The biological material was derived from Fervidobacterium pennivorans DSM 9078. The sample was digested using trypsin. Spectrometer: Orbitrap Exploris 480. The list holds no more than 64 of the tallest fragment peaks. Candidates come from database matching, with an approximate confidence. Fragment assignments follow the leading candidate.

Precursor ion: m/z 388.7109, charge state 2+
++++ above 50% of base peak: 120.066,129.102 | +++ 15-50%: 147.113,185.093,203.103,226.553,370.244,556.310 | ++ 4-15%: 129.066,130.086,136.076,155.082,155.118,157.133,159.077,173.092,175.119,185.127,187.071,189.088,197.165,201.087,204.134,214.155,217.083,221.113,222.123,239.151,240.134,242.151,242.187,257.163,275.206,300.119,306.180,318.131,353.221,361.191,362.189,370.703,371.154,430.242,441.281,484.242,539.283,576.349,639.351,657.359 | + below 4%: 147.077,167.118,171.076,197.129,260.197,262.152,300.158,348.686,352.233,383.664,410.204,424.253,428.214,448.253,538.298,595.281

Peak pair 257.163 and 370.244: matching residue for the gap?
The distance between the peaks is 113.081, which fits the residue mass of leucine or isoleucine (L/I), 113.084.

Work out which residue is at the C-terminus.
Residue: threonine (T).

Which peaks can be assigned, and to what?
120.066 y1, 203.103 y2-18, 221.113 y2, 239.151 b2-18, 240.134 b2-17, 257.163 b2, 300.158 int IAD, 318.131 y3-18, 352.233 b3-18, 353.221 b3-17, 370.244 b3, 424.253 b4-17, 428.214 int QIAD, 441.281 b4, 538.298 b5-18, 539.283 b5-17, 556.310 b5, 639.351 b6-18, 657.359 b6

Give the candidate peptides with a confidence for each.
KQIADTT
Match probability: 98%

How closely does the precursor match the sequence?
That is an error of -0.4 ppm, since the calculated m/z is 388.7111.

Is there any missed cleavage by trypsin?
After K1; 1 in total.